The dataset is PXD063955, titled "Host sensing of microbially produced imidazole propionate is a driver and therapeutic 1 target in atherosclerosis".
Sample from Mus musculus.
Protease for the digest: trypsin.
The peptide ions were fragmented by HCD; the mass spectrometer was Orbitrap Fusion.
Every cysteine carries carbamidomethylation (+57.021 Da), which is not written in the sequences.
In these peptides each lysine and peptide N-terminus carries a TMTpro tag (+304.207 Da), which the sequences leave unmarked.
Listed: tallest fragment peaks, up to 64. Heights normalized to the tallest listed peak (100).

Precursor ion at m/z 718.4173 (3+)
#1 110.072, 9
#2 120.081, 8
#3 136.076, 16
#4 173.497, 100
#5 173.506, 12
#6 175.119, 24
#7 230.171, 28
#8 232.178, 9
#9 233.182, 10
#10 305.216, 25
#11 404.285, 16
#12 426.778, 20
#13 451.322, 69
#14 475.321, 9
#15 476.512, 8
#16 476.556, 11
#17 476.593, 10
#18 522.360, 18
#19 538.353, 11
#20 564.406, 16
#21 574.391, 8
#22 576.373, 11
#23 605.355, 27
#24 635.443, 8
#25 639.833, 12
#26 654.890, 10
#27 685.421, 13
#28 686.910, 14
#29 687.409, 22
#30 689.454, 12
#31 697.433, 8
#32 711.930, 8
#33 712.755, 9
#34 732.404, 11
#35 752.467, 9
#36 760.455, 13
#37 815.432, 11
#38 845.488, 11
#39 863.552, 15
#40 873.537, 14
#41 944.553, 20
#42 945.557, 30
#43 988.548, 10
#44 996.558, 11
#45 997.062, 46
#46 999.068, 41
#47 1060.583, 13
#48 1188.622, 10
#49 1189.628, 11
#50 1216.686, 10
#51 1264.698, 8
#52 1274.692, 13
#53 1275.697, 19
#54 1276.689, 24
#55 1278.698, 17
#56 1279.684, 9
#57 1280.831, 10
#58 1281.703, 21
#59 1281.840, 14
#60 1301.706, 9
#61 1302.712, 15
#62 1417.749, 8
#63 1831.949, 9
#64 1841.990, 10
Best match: KDIEDVLSGIQTAR
Posterior probability: 90%
Modifications: only the fixed ones
Elemental formula: C81[13C]14H163N21[15N]4O30
Monoisotopic mass: 2152.2349 Da
Mass error: -2.2 ppm
Share of listed intensity explained: 21%
Bond coverage: 6 of 13
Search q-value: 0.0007
Source protein: Calcium uptake protein 2, mitochondrial (Micu2, Q8CD10)
Residues: 127-140
Protein's organism: Mus musculus
Measured neutral mass: 2152.230 Da
Order taken from the database: K1-D2, E4-D5, S8-A13
Interpreted peaks:
175.119,y1+ +R
732.404,y7+
845.488,y8+ +L
944.553,y9+ +V
1188.622,y11+ +ED
1301.706,y12+ +I
426.778,b2++ +KD
605.355,b5++ +IED
654.890,b6++ +V
945.557,b12-H2O++
305.216,tag ion
1189.628,y11+ iso1
1302.712,y12+ iso1